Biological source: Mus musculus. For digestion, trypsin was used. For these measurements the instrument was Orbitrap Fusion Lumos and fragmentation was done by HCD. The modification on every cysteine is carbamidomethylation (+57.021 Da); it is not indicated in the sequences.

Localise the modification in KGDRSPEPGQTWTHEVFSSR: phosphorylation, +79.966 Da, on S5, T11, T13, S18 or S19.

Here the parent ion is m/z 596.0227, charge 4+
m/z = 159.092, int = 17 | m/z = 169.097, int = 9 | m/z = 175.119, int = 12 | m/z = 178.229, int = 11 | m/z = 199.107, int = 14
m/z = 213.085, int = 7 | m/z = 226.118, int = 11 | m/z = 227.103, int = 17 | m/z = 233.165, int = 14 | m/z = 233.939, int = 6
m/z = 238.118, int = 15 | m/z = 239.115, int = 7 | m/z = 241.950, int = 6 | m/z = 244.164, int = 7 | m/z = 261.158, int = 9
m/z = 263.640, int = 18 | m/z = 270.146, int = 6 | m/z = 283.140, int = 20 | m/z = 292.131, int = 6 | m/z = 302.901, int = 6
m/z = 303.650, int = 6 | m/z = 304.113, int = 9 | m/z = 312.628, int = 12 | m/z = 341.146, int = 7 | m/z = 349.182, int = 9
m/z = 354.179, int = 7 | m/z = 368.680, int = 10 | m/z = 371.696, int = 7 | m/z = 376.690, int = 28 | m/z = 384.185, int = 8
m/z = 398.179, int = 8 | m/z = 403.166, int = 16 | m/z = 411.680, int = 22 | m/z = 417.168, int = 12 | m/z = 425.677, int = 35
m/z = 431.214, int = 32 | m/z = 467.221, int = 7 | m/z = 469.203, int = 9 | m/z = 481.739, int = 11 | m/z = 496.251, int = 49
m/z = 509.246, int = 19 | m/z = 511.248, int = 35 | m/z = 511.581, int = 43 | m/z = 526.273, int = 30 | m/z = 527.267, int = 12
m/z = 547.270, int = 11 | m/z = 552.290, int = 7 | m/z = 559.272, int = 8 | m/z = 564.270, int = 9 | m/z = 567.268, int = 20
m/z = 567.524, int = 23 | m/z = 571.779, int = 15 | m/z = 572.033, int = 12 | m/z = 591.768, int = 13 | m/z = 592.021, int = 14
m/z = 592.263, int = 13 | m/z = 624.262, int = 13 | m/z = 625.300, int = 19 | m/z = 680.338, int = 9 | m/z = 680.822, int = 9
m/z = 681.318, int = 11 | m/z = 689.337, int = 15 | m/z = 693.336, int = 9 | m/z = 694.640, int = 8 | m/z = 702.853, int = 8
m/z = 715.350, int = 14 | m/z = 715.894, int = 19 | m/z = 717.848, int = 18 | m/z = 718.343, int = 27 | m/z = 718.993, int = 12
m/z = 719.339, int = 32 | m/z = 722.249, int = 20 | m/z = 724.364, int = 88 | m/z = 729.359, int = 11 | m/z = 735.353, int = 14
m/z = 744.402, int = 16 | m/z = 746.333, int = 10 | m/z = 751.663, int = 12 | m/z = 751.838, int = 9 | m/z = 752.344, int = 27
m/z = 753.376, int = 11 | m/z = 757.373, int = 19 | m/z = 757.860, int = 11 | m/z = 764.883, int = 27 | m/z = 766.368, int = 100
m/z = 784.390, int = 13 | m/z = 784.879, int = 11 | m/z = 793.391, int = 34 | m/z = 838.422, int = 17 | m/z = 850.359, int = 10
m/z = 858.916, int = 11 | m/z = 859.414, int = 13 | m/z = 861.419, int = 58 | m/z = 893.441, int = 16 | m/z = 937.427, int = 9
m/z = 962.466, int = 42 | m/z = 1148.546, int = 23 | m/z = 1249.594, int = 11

It is on S5, making the peptide KGDRS[Phospho]PEPGQTWTHEVFSSR. The signal assigned to b(7)^2 at 425.677, y(13)^3 at 511.248 and y(13)^2 at 766.368 is compatible with S5 and not with T11. Fits S5, not T13: y(13)^3 at 511.248, y(13)^2 at 766.368 and y(8) at 962.466. Judged by y(6) at 724.364, y(13)^2 at 766.368 and y(7) at 861.419, the fit is to S5 and not to S18.

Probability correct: 99%
Ions assigned: 175.119 y(1), 349.182 y(3), 496.251 y(4), 724.364 y(6), 861.419 y(7), 431.214 y(7)^2, 962.466 y(8), 481.739 y(8)^2, 1148.546 y(9), 1249.594 y(10), 625.300 y(10)^2, 689.337 y(11)^2, 717.848 y(12)^2, 766.368 y(13)^2, 511.248 y(13)^3, 751.663 y(19)^3, 312.628 b(5)^2, 425.677 b(7)^2, 680.822 y(11)-NH3^2, 757.860 y(13)-NH3^2, 169.097 b(2)-NH3, 283.140 b(3)-H2O, 526.273 b(5)-H3PO4, 263.640 b(5)-H3PO4^2, 304.113 b(5)-NH3^2, 376.690 b(7)-H3PO4^2, 417.168 b(7)-NH3^2, 591.768 p-NH3^4, 199.107 internal-PE-CO, 227.103 internal-PE, 239.115 internal-TH, 384.185 internal-PGQT, 159.092 imm(W), 511.581 y(13)^3 isotope, 592.021 p-NH3^4 isotope, 681.318 y(11)-NH3^2 isotope